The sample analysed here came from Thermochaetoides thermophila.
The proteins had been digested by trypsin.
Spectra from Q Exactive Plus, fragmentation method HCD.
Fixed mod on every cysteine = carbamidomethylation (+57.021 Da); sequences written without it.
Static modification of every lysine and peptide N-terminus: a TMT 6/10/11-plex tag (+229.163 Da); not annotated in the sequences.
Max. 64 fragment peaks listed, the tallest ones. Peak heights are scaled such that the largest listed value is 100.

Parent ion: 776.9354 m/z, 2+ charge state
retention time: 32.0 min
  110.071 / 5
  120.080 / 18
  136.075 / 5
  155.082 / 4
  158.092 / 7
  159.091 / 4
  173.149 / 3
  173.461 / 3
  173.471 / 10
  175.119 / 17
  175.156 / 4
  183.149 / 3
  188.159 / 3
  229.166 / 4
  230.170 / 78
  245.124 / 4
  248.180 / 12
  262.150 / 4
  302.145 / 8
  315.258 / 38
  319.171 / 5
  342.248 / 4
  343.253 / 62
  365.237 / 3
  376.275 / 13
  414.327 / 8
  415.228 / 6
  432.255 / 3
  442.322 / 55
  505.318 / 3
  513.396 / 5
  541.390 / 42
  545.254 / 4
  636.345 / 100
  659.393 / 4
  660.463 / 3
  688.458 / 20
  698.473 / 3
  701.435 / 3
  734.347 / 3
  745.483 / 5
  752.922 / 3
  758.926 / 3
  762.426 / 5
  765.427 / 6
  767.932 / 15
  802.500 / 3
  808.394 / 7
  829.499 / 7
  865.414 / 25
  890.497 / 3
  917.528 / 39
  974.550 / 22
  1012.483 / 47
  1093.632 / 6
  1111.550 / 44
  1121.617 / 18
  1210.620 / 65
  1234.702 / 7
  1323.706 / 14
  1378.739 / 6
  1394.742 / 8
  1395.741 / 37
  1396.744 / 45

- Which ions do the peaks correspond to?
  y1 +R (175.12), y2 +S (262.15), y3 +G (319.17), y4 +L (432.26), y6 +GF (636.35), y8 +GN(+0.98) (808.39), y9 +G (865.41), y10 +F (1012.48), y11 +V (1111.55), y12 +V (1210.62), b1 +I (343.25), b2 +V (442.32), b3 +V (541.39), b4 +F (688.46), b5 +G (745.48), b6 +G (802.50), b7 +N(+0.98) (917.53), b8 +G (974.55), b9 +F (1121.62), b10 +L (1234.70), y1-NH3 (158.09), y2-NH3 (245.12), y3-NH3 (302.15), y4-NH3 (415.23), y7-NH3 (734.35), a1 (315.26), a2 (414.33), a3 (513.40), a4 (660.46), precursor-H2O(2+) (767.93), immonium F (120.08), tag ion (230.17)

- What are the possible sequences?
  {"IVVFGGN(+0.98)GFLGSR": "99%"}

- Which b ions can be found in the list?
  b1, b2, b3, b4, b5, b6, b7, b8, b9 and b10.

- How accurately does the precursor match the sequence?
  By calculation the m/z is 776.9379, which means an error of -3.2 ppm.

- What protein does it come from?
  NAD-dependent epimerase/dehydratase domain-containing protein (CTHT_0024870, G0S5N2, Chaetomium thermophilum), residues 7 to 19.